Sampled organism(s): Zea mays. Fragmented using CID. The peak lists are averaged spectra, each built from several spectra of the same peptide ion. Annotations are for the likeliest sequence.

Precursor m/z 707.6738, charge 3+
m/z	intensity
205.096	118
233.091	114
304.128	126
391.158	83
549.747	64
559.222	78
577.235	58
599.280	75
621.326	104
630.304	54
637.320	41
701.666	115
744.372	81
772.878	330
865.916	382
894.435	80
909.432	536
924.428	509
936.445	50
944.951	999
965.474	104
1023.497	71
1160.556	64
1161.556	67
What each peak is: y8 = 924.428, y9 +V = 1023.497, y10 +H = 1160.556, y11++ +I = 637.320, y13++ +DV = 744.372, y15++ +WG = 865.916, y16++ +S = 909.432, y17++ +A = 944.951, y17+++ = 630.304, b2 +TM = 233.091, b3 +A = 304.128, b4 +S = 391.158, b5 +W = 577.235, b10++ = 549.747, b11++ +V = 599.280, y17-NH3++ = 936.445, b5-H2O = 559.222, a2 = 205.096, prec-H2O+++ = 701.666, y10 M+1 = 1161.556
Candidates, best first:
#1 TMASWGDVIHVPSYESVSR (prob. 0.99)
Calculated mass: 2119.9997 Da | Explained intensity: 86% | Residues whose order the peaks leave open: T1-M2, D7-V8, P12-R19